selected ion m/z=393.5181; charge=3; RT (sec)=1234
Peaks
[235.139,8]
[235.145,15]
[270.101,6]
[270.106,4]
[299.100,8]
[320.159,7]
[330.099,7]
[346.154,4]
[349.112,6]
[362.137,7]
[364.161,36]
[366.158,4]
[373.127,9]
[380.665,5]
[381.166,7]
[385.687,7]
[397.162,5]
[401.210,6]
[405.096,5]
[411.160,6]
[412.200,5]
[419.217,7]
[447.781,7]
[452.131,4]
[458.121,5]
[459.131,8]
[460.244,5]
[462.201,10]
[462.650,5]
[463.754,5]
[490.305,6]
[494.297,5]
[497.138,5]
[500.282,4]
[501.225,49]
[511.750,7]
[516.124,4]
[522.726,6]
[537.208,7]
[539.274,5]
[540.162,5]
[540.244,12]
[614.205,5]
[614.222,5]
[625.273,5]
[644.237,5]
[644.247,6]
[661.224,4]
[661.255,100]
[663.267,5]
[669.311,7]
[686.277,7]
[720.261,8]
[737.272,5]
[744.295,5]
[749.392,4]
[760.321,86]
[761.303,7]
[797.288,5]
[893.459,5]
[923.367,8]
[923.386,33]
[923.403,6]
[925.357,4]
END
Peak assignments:
364.16  y3+ +C(cam)GK
501.23  y4+ +H
661.26  y5+ +C(cam)
760.32  y6+ +V
380.67  y6++
923.39  y7+ +Y
462.20  y7++
540.24  y9++ +GV
346.15  y3-H2O+
644.24  y5-NH3+
500.28  b5-H2O+
320.16  int GVY
397.16  int VC(cam)H
Leading candidate: VGVYVC(cam)HC(cam)GK
Confidence: very high
Formula: C50H79N15O14S2
Mass error: -4.0 ppm
Matched intensity: 54%
Backbone bonds with an ion: 6 of 9
Protein match: CoB--CoM heterodisulfide reductase iron-sulfur subunit A (NEF87_002030, A0ABY6HQG4)
Protein positions: 9-18
Protein's organism: Candidatus Lokiarchaeum
Observed mass: 1177.532 Da
Order not fixed by the main ion series: G2-V3, C8-K10

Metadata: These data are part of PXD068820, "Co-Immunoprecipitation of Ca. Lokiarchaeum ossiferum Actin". The sample was taken from Candidatus Lokiarchaeum ossiferum. Conditions of this sample: material: formaldehyde-crosslinked cell lysate; treatment: IgG beads (control); extract: immunoprecipitation, on-bead digest. For digestion, trypsin was used. Instrument = timsTOF HT.